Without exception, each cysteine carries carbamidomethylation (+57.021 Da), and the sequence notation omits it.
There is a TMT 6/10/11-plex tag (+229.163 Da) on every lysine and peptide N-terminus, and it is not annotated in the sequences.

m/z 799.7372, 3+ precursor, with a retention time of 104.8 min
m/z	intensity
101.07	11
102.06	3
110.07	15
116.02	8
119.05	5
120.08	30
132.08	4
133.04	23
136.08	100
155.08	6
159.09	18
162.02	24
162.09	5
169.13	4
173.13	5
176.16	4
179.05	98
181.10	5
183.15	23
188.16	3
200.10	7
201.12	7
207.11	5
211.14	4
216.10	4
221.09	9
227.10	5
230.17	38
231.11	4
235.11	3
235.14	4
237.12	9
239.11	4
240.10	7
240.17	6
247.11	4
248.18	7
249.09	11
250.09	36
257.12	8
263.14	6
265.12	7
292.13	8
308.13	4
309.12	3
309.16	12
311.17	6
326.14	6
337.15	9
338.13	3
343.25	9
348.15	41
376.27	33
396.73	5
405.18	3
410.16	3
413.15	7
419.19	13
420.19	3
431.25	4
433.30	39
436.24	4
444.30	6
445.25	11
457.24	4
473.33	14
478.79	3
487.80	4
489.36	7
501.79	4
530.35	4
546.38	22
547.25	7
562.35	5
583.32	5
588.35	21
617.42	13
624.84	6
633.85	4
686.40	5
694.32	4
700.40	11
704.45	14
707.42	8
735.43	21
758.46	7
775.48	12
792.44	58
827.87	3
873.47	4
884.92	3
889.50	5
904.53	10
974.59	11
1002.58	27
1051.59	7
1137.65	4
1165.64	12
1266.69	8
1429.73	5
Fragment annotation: y1 (179.05); y2 (250.09); y3 (413.15); b1 (343.25); b2 (444.30); b4 (588.35); b5 (735.43); b6 (792.44); b7 (889.50); b8 (1002.58); b9 (1165.64); b10 (1266.69); b11 (1429.73); y6-H2O (694.32); a8 (974.59); a9 (1137.65); internal-SGF (292.13); internal-YQQ (420.19); internal-QQSI (457.24); immonium Q (101.07); immonium F (120.08); immonium C(cam) (133.04); immonium Y (136.08); intact tag (230.17)
First choice: ITSGFGPIYTYQQSIVYAC [99%]
Elemental formula: C108[13C]4H166N23[15N]O32S
Mass error: -1.1 ppm
Matched intensity: 46%
Bonds covered: 13 of 18
Protein: C4b-binding protein alpha chain (C4BPA, Q28065)
Precursor neutral mass: 2396.190 Da
Peptide ends: one end was not made by the enzyme
Order taken from the database: S3-G4, Q12-V16

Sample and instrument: Biological source: Bos taurus. Proteolysis: trypsin. Tandem mass spectra were obtained on Q Exactive Plus.